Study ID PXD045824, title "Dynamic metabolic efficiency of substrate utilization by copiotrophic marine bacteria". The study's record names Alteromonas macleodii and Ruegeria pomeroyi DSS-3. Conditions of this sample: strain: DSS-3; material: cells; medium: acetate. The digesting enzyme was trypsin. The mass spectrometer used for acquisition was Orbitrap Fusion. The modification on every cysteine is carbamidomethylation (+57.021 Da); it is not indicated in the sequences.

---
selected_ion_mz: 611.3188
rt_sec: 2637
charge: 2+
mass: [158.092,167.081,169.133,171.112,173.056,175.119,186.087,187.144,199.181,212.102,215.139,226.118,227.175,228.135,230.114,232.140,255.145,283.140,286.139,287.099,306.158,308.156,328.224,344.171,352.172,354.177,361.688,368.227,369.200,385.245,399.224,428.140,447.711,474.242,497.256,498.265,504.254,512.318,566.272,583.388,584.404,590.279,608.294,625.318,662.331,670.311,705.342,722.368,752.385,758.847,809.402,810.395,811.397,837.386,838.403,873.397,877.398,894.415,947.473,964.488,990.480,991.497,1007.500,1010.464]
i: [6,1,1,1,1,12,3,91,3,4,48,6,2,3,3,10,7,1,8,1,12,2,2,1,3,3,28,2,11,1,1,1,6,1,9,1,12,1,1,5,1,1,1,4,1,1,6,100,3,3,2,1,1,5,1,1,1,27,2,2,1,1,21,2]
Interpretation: TLLGDPQQHGR
Reliability: 0.99
Mods: none
Calculated monoisotopic mass: 1220.6262 Da
Precursor mass error: -2.6 ppm
Matched intensity: 83%
Backbone bonds with an ion: 9 of 10
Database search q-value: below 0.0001
Source protein: Transcriptional regulator, LuxR family (SPOA0038, Q5LLJ9)
Position in protein: 247-257
Organism: Ruegeria pomeroyi
Explained peaks: 175.119 is y1 | 232.140 is y2 | 369.200 is y3 | 497.256 is y4 | 625.318 is y5 | 722.368 is y6 | 361.688 is y6 2+ | 894.415 is y8 | 447.711 is y8 2+ | 1007.500 is y9 | 504.254 is y9 2+ | 215.139 is b2 | 328.224 is b3 | 385.245 is b4 | 158.092 is y1-NH3 | 352.172 is y3-NH3 | 608.294 is y5-NH3 | 705.342 is y6-NH3 | 990.480 is y9-NH3 | 187.144 is a2 | 171.112 is internal-LG | 173.056 is internal-GD | 199.181 is internal-LL-CO | 226.118 is internal-PQ | 227.175 is internal-LL | 286.139 is internal-LGD | 354.177 is internal-PQQ | 399.224 is internal-LLGD